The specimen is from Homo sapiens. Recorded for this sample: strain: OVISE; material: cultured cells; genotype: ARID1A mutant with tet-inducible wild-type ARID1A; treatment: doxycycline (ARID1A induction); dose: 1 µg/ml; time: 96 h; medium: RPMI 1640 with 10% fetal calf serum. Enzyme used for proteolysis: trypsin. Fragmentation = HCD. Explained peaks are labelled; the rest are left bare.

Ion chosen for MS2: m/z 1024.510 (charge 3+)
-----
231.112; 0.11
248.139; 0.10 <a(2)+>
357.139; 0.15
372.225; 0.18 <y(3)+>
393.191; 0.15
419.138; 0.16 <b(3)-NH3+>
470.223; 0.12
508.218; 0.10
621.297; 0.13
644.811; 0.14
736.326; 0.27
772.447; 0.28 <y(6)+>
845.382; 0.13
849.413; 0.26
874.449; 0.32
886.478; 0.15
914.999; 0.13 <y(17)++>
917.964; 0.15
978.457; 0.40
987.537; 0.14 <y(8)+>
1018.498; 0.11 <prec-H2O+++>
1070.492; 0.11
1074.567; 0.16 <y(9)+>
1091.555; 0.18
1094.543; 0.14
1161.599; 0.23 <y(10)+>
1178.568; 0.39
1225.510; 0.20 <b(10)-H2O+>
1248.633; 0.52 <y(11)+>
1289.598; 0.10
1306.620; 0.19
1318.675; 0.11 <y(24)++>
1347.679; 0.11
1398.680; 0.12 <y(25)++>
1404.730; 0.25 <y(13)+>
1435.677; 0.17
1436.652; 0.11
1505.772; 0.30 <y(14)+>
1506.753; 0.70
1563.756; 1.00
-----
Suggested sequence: QFC(+57.02)LQNAQ(+0.98)HDPLLTGVSSSTNPFRPQK - 0.25; or QFC(+57.02)LQNAQHDPLLTGVSSSTNPFRPQK with an M+1 precursor - 0.25; or QFC(+57.02)LQ(+0.98)NAQHDPLLTGVSSSTNPFRPQK - 0.25; or QFC(+57.02)LQN(+0.98)AQHDPLLTGVSSSTNPFRPQK - 0.20
Observed mass: 3070.508 Da